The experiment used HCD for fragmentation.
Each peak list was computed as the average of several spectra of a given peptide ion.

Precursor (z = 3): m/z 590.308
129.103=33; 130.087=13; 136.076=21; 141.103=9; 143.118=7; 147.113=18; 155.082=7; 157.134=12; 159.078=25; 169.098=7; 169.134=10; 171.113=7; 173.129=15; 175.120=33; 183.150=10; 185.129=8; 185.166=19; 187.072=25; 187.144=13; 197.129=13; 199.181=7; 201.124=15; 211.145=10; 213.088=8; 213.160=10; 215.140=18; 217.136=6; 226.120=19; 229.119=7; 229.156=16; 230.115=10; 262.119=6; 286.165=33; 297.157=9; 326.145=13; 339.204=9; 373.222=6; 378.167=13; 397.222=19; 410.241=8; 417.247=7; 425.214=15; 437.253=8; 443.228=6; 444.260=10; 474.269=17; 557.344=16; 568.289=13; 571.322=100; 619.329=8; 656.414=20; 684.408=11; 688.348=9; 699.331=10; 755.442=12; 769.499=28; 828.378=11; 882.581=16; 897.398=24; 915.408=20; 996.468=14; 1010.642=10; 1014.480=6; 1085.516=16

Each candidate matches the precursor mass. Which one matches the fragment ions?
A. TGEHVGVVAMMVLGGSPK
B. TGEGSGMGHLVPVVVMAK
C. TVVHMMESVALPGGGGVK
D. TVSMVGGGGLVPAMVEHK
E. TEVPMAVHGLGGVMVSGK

Option: C; peptide: TVVHMMESVALPGGGGVK. Matched b and y ions stand at 3 for A, 2 for B, 15 for C, 2 for D and 1 for E.

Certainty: very strong, 99%
Assignments:
- y1-H2O, 129.103
- y1-NH3, 130.087
- internal VA-CO, 143.118
- y1, 147.113
- internal PG, 155.082
- internal AL-CO, 157.134
- internal VA, 171.113
- a2, 173.129
- internal LP-CO, 183.150
- internal AL, 185.129
- b2, 201.124
- internal LP, 211.145
- y2-NH3, 229.156
- y7++, 286.165
- internal PGGGG, 326.145
- internal ALPG, 339.204
- y5, 417.247
- internal PGGGGV, 425.214
- b4, 437.253
- y6, 474.269
- b5, 568.289
- y7, 571.322
- y8, 684.408
- b6, 699.331
- y9, 755.442
- b7, 828.378
- b8-H2O, 897.398
- b8, 915.408
- b9-H2O, 996.468
- b9, 1014.480
- b10, 1085.516